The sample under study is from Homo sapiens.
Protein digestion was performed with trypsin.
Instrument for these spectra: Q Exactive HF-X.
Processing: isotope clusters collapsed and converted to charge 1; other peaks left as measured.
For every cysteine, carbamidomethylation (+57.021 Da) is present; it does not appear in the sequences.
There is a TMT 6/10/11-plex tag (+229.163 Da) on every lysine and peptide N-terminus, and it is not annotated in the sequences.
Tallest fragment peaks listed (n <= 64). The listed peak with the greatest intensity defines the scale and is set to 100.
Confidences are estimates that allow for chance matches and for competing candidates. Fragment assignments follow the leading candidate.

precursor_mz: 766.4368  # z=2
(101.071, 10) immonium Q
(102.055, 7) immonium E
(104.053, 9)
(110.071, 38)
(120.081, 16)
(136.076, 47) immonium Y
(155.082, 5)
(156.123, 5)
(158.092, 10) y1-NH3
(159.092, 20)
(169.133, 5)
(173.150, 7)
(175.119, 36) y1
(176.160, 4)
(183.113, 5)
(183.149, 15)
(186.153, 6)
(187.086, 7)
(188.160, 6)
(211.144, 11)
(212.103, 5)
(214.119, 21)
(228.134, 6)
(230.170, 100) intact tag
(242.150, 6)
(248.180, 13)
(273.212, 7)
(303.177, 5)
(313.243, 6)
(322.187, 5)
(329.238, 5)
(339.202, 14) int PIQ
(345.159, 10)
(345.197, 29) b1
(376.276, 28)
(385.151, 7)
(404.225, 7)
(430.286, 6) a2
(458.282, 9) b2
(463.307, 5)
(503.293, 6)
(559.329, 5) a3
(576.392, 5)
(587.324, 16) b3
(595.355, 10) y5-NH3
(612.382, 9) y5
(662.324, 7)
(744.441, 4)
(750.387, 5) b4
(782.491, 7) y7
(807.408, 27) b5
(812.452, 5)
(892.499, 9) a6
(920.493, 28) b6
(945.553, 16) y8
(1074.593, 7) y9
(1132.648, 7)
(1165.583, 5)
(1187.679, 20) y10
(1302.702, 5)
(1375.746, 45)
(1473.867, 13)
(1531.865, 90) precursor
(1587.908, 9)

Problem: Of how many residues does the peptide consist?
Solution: Residues: 11.

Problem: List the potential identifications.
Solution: DLEYGLPIQVR - near certain